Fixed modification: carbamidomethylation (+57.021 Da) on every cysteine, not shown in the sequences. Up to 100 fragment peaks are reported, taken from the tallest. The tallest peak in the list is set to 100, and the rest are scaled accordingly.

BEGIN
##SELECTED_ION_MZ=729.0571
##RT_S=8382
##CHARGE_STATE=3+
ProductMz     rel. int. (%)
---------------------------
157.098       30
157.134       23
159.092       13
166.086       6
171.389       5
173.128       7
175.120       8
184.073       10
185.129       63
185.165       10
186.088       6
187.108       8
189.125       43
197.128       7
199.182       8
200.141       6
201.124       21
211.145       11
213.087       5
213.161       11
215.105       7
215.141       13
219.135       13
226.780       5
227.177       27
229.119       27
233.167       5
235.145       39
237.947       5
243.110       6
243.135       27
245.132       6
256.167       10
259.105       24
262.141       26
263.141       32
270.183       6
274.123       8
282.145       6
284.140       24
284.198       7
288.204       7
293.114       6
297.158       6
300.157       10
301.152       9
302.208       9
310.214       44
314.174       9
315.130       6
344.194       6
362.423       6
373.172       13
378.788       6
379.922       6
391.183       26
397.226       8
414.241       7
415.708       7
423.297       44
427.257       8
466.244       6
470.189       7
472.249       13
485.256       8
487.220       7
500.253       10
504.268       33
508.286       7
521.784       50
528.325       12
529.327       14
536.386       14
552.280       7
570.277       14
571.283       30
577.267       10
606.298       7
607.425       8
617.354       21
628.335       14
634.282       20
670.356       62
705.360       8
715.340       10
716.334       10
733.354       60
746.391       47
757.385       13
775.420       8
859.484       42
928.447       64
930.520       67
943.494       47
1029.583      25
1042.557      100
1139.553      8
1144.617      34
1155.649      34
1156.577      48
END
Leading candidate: DRLDAVSGNLDVALEILEDK (very strong)
Modifications: none
Chemical formula: C93H157N25O35
Theoretical neutral mass: 2184.1274 Da
Error: +10.1 ppm
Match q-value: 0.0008
Protein's organism: Nematostella vectensis
Neutral mass: 2184.149 Da
Ion assignments: 262.14 is y2 +DK, 391.18 is y3 +E, 504.27 is y4 +L, 617.35 is y5 +I, 746.39 is y6 +E, 859.48 is y7 +L, 930.52 is y8 +A, 1029.58 is y9 +V, 1144.62 is y10 +D, 500.25 is b4, 571.28 is b5 +A, 670.36 is b6 +V, 757.39 is b7 +S, 928.45 is b9 +GN, 1156.58 is b11 +LD, 373.17 is y3-18, 1139.55 is b11-17, 570.28 is b11-17^2, 472.25 is a4, 259.11 is SGN internal, 284.20 is VAL internal, 300.16 is LDA internal, 314.17 is ALE internal, 427.26 is ALEI internal

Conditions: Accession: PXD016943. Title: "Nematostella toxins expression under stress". Species of origin: Nematostella vectensis. The sample: material: whole polyps (3 females pooled); strain: North Carolina population; treatment: control (20 °C, normal conditions). The peptides come from proteins digested with trypsin. The spectra come from Q Exactive, and fragmentation was by HCD.